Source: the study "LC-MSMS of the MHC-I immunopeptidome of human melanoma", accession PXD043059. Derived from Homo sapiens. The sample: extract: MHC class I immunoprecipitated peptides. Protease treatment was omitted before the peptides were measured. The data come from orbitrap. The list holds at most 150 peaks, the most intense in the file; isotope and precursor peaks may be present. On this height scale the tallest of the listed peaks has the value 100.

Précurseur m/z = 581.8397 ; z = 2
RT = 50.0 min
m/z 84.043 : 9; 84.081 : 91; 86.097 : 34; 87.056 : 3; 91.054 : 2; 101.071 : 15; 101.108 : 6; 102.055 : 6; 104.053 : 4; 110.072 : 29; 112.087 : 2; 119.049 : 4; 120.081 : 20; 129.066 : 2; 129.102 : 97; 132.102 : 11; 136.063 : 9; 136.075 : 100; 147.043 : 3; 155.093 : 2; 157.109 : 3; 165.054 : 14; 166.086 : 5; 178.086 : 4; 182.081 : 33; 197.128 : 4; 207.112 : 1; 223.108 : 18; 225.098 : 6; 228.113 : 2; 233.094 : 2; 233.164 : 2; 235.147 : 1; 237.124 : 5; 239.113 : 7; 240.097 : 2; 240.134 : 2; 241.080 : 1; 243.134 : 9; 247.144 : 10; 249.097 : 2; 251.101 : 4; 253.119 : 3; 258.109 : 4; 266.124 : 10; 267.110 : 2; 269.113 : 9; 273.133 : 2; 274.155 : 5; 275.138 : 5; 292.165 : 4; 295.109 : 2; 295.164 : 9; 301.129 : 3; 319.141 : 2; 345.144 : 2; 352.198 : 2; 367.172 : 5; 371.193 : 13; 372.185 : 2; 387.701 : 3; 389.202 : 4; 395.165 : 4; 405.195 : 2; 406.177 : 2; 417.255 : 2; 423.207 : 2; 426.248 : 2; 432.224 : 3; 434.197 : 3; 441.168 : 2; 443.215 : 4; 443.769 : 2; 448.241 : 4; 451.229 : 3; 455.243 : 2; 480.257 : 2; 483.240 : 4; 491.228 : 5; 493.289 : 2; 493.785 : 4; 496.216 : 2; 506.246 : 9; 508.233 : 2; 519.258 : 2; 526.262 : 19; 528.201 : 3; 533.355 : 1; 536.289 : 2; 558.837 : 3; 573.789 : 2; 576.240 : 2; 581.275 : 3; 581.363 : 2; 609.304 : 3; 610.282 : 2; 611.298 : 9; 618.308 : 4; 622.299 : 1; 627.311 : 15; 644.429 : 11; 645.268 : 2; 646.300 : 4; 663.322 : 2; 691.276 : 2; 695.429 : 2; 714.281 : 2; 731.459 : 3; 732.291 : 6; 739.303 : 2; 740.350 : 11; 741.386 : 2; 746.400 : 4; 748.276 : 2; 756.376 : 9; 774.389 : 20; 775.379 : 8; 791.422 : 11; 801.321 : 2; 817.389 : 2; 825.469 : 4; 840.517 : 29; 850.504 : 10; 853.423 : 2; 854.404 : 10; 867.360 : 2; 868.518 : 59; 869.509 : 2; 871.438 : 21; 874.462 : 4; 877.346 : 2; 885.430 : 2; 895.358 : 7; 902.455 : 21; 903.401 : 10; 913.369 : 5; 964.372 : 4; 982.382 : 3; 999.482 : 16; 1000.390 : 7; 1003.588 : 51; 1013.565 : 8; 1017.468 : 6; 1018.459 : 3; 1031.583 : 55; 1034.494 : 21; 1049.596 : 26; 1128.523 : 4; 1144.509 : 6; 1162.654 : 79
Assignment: RFLVKSHYI (55%)
Measured neutral mass: 1161.665 Da
Marked peaks: 84.081 [imm(K-17)] | 86.097 [imm(L/I)] | 101.108 [imm(K)] | 110.072 [imm(H)] | 112.087 [imm(R-17)] | 120.081 [imm(F)] | 132.102 [y1] | 136.075 [imm(Y)] | 295.164 [y2] | 417.255 [b3] | 426.248 [b7-17^2] | 432.224 [y3] | 519.258 [y4] | 644.429 [b5] | 731.459 [b6] | 840.517 [a7] | 850.504 [b7-18] | 868.518 [b7] | 1003.588 [a8] | 1013.565 [b8-18] | 1031.583 [b8]
Likely also present: KYMLTHQEL, charge 2, m/z 581.80; its peaks: 292.165 [b2] | 389.202 [y3] | 423.207 [b3] | 526.262 [y4] | 536.289 [b4] | 627.311 [y5] | 871.438 [y7] | 902.455 [b7] | 1034.494 [y8]